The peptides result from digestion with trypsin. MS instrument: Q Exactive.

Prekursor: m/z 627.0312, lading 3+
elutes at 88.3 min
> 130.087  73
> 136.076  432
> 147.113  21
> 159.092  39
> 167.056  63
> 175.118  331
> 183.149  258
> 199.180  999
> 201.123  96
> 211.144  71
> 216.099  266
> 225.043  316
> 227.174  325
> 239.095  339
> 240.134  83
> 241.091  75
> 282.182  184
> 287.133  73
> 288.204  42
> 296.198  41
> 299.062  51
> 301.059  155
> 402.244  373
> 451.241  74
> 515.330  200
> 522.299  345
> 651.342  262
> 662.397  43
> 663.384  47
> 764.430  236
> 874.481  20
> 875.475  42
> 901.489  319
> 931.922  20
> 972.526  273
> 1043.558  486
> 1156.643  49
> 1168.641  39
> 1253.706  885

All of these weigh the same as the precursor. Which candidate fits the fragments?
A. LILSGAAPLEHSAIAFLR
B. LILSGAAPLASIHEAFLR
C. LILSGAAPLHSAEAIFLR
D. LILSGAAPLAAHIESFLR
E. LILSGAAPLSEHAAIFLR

Answer: D (LILSGAAPLAAHIESFLR). Counting the matched b and y ions gives 6 for A, 7 for B, 6 for C, 12 for D and 6 for E.

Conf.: very strong
Annotation:
175.118: y1
288.204: y2
522.299: y4
651.342: y5
764.430: y6
901.489: y7
451.241: y7++
972.526: y8
1043.558: y9
1156.643: y10
1253.706: y11
227.174: b2
874.481: y17-H2O++
199.180: a2
183.149: internal PL-CO
201.123: internal LS
211.144: internal PL
216.099: internal SGA
240.134: internal AAP
282.182: internal APL
287.133: internal SGAA